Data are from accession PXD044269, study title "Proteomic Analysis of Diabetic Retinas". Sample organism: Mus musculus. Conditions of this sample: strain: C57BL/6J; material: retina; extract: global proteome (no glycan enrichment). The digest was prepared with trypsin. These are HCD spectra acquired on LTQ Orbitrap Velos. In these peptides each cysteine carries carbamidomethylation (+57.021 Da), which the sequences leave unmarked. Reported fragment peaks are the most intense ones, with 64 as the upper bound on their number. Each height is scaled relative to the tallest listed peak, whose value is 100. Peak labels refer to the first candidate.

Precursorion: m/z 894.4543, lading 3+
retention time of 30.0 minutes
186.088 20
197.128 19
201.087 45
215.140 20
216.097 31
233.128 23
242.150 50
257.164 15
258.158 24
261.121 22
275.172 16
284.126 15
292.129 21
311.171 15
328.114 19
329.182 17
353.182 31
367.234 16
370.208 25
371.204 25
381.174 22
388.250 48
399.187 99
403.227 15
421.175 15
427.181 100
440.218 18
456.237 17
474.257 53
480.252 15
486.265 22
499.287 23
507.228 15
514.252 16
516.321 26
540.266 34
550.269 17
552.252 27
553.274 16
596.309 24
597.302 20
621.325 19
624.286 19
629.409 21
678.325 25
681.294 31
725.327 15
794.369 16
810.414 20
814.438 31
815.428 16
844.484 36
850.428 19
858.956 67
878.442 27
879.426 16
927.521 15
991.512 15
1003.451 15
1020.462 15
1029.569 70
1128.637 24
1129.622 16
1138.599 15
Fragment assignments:
201.09 → b_2+
275.17 → y_2+
311.17 → LTN-H2O internal
329.18 → LTN internal
370.21 → QLQ internal
388.25 → y_3+
421.18 → YQE internal
499.29 → y_4-NH3+
516.32 → y_4+
794.37 → PYYQEL internal
844.48 → y_7+
1020.46 → b_10+
1029.57 → y_9+
1128.64 → y_10+
Sequence: AELTNSGSPYYQELVGQSQLQLQK
Est. probability: 90%
Modified residues: none | Molecular formula: C117H185N31O41 | Monoisotopic mass: 2680.3344 Da | Error: +2.5 ppm | Matched intensity: 23% | Bond coverage: 8 of 23 | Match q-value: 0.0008 | From protein: Interphotoreceptor matrix proteoglycan 1 (Impg1, Q8R1W8) | Organism: Mus musculus | Observed mass: 2680.341 Da | Residues whose order the peaks leave open: A1-E2, L3-Y10, Y11-L14, G16-Q17, S18-L20, Q23-K24